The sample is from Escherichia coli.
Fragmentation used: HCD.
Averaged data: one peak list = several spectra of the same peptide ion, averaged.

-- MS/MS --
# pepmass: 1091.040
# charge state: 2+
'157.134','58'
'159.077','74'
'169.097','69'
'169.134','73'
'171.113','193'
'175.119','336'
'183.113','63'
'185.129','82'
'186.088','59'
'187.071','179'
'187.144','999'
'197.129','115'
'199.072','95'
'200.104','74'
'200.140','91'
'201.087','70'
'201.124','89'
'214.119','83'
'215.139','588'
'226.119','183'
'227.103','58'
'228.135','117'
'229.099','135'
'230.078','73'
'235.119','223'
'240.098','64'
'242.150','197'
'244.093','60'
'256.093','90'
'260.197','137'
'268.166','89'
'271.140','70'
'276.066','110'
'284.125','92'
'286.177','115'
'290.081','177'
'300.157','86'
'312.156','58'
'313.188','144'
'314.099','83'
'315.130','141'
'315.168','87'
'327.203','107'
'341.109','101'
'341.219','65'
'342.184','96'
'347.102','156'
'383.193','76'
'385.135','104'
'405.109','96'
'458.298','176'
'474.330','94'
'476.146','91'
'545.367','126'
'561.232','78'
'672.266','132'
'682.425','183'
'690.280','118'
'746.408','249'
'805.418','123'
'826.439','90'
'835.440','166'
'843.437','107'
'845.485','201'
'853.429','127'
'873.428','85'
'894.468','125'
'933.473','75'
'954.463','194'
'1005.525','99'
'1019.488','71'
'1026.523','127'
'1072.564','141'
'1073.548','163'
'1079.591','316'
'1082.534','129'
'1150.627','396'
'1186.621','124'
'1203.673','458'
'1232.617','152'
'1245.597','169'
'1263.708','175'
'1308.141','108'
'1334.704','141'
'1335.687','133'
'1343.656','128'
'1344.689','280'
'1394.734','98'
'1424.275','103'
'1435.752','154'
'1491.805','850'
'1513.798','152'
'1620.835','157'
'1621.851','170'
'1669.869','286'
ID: TLADC[Carbamidomethyl]EPMLASFYHATLLK 99%
Modified residues: carbamidomethylation on C5
Elemental formula: C98H153N23O29S2
Monoisotopic mass: 2180.0646 Da
Bonds covered: 13 of 18
Protein: Serine acetyltransferase (cysE, P0A9D4)
Position in protein: 19-37
Order not shown by the fragments: T1-L2, D4-C5, S11-F12, T16-L17, L18-K19
Identified fragments:
187.144: a2
1491.805: y13
215.139: b2
1150.627: y10
1079.591: y9
746.408: y13++
845.485: y7
682.425: y6
1263.708: y11
1621.851: y14 iso1
1620.835: y14
347.102: int(ADC[Carbamidomethyl])
260.197: y2
672.266: b6-H2O
1082.534: precursor-NH3++
545.367: y5
690.280: b6
197.129: b2-H2O
286.177: b3
1394.734: y12
405.109: int(DC[Carbamidomethyl]E)
342.184: int(PML)
474.330: y4
476.146: int(ADC[Carbamidomethyl]E)
268.166: b3-H2O
300.157: int(LAD)
561.232: b5
383.193: b4-H2O